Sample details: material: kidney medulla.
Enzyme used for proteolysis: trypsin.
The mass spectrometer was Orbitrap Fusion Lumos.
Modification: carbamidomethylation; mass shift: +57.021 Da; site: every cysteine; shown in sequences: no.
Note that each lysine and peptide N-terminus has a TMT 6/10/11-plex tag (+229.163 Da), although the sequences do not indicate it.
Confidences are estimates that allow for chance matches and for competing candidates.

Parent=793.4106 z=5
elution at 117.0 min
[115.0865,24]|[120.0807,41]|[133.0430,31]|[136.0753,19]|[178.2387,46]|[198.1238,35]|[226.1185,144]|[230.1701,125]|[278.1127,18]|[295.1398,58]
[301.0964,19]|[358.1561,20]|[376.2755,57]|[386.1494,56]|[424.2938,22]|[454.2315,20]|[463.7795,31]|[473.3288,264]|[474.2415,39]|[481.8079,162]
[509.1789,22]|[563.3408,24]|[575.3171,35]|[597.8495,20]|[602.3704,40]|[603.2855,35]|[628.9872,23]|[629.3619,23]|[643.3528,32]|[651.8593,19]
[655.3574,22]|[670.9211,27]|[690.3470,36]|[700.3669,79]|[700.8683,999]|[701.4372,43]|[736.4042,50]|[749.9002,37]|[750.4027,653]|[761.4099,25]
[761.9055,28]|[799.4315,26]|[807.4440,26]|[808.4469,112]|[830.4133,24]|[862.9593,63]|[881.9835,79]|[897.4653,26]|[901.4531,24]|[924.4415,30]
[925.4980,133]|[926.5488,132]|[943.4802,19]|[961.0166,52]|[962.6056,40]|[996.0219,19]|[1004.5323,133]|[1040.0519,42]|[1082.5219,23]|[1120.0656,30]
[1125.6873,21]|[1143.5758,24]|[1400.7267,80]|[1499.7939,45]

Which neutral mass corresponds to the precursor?
Neutral mass = 5 × (m/z − 1.00728) = 3962.017 Da.

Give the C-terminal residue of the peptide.
Lysine (K)

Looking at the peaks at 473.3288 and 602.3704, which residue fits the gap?
The gap is 129.0416, which matches glutamate (E), residue mass 129.0426.

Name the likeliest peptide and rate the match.
- KLFDYCDVPQCASASFDCGKPQVEPK: 0.99

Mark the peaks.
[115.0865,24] ?|[120.0807,41] Imm-F|[133.0430,31] Imm-C(cam)|[136.0753,19] Imm-Y|[178.2387,46] ?|[198.1238,35] PQ-CO internal|[226.1185,144] PQ internal|[230.1701,125] whole tag|[278.1127,18] ?|[295.1398,58] ?
[301.0964,19] ?|[358.1561,20] ?|[376.2755,57] y1|[386.1494,56] PQC internal|[424.2938,22] b3 2+|[454.2315,20] PQVE internal|[463.7795,31] y6 2+|[473.3288,264] y2|[474.2415,39] ?|[481.8079,162] b4 2+
[509.1789,22] ?|[563.3408,24] b5 2+|[575.3171,35] CGK internal|[597.8495,20] ?|[602.3704,40] y3|[603.2855,35] ?|[628.9872,23] ?|[629.3619,23] ?|[643.3528,32] b6 2+|[651.8593,19] ?
[655.3574,22] ?|[670.9211,27] y8 2+|[690.3470,36] DCGK internal|[700.3669,79] ?|[700.8683,999] b7 2+|[701.4372,43] y4|[736.4042,50] ?|[749.9002,37] ?|[750.4027,653] b8 2+|[761.4099,25] ?
[761.9055,28] ?|[799.4315,26] ?|[807.4440,26] ?|[808.4469,112] y10 2+|[830.4133,24] ?|[862.9593,63] b10 2+|[881.9835,79] y11 2+|[897.4653,26] ?|[901.4531,24] ?|[924.4415,30] ?
[925.4980,133] y12 2+|[926.5488,132] y6|[943.4802,19] ?|[961.0166,52] y13 2+|[962.6056,40] b4|[996.0219,19] y14-NH3 2+|[1004.5323,133] y14 2+|[1040.0519,42] y15 2+|[1082.5219,23] ?|[1120.0656,30] y16 2+
[1125.6873,21] ?|[1143.5758,24] ?|[1400.7267,80] b7|[1499.7939,45] b8

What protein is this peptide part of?
Plasminogen (PLG, A0ABI7ZLQ3), residues 552 to 577.